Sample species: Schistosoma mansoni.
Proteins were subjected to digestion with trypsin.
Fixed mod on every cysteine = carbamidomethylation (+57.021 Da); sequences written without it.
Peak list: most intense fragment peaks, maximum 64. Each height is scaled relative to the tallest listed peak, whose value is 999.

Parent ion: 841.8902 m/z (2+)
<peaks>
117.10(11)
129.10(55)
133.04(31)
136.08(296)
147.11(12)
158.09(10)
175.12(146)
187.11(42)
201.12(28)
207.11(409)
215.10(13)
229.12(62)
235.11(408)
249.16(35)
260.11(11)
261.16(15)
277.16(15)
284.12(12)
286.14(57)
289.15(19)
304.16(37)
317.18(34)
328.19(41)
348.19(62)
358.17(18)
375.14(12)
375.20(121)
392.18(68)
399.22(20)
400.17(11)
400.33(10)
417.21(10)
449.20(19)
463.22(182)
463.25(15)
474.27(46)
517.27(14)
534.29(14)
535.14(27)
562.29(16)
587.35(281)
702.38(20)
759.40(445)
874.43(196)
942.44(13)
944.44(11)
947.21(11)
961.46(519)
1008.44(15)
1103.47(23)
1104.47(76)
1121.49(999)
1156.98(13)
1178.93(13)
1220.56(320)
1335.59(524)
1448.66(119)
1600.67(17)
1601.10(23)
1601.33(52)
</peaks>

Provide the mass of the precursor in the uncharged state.
First m/z − 1.00728, then × 2: 1681.766 Da.

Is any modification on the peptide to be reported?
None.

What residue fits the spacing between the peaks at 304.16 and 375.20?
The spacing comes out at 71.04. That corresponds to alanine (A), residue mass 71.04.

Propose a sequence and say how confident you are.
AYLDVCSDGDLVAER, secure

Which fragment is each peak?
133.04	imm. C(cam)
136.08	imm. Y
158.09	y1-NH3
175.12	y1
187.11	internal DV-CO
201.12	internal LD-CO
207.11	a2
215.10	internal DV
229.12	internal LD
235.11	b2
249.16	internal YL-CO
260.11	internal VC
277.16	internal YL
286.14	internal GDL
304.16	y2
328.19	internal LDV
348.19	b3
358.17	y3-NH3
375.14	internal DVC
375.20	y3
392.18	internal YLD
399.22	internal DLVA
463.22	b4
474.27	y4
534.29	a5
562.29	b5
587.35	y5
702.38	y6
759.40	y7
874.43	y8
961.46	y9
1103.47	y10-H2O
1104.47	y10-NH3
1121.49	y10
1220.56	y11
1335.59	y12
1448.66	y13